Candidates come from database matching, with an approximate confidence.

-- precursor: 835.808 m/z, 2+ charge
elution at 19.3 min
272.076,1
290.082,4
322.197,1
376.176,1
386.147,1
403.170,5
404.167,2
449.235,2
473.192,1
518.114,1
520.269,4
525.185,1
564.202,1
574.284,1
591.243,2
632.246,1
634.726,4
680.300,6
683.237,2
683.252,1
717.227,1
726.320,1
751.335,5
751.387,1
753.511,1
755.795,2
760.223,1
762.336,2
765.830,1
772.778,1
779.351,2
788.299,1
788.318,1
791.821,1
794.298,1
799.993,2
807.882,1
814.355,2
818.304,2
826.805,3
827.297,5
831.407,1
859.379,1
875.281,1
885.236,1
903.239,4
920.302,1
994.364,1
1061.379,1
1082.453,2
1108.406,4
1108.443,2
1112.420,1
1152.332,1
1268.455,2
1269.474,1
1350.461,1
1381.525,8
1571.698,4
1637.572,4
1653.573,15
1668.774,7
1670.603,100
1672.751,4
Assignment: C[+57.0215]ELC[+57.0215]NY[+79.9663]AC[+57.0215]AQSSK, probability 0.99
Calculated mass: 1669.5936 Da | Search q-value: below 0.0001
Labelled peaks:
  1670.603 p
  1381.525 y11
  680.300 y6
  827.297 p-NH3(2+)
  751.335 y7
  403.170 b3
  1108.406 y9
  290.082 b2
  520.269 y5
  903.239 b6-NH3
  634.726 y10(2+)
  826.805 p-H2O(2+)
  1268.455 y10
  449.235 y4
  755.795 y12(2+)
  376.176 y7(2+)
  994.364 y8
  518.114 int(C[+57.0215]NY[+79.9663])

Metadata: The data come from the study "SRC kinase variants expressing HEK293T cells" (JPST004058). The specimen is from Homo sapiens. Experimental condition: strain: HEK293T; material: cell lysate; extract: TiO2 phosphopeptide enrichment. Enzyme used for proteolysis: trypsin.